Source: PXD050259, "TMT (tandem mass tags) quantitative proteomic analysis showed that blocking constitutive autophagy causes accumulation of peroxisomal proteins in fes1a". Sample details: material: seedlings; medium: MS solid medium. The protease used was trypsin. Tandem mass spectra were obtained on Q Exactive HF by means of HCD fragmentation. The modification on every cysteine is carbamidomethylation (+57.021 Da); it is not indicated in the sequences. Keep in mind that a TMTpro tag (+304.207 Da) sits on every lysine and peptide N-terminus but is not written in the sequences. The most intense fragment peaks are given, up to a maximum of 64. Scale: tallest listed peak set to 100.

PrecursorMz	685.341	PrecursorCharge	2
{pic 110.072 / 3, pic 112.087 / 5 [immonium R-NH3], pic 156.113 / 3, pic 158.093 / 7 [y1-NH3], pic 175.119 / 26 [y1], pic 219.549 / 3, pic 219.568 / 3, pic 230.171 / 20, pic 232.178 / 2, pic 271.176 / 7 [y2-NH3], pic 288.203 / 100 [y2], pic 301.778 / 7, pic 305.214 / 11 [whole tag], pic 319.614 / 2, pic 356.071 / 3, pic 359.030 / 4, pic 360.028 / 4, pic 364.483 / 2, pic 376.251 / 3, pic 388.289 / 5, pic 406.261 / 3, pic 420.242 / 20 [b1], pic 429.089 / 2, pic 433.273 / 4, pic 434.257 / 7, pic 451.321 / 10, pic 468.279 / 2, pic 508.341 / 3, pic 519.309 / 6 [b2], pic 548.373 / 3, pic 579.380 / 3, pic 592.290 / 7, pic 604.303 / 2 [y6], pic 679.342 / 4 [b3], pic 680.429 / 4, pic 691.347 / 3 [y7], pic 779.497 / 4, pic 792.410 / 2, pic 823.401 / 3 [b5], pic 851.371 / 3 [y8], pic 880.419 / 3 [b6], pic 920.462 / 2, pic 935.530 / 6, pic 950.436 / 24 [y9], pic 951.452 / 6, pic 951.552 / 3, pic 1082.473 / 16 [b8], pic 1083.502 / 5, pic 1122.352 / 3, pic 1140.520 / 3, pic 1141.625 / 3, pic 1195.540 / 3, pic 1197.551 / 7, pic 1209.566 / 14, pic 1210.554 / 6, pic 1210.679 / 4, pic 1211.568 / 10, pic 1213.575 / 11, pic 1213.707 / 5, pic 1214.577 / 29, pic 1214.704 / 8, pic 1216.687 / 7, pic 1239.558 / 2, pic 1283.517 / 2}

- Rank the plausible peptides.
  1. DVCSGGSDLR - confident

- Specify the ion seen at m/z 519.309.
  You are looking at b2 at m/z 519.309, which corresponds to the first 2 residues (DV), charge 1+.

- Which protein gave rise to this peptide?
  Kazal-like domain-containing protein (AXX17_At3g56280, A0A178V9P3), residues 33 to 42 (not unique: other genes encoding it, 2).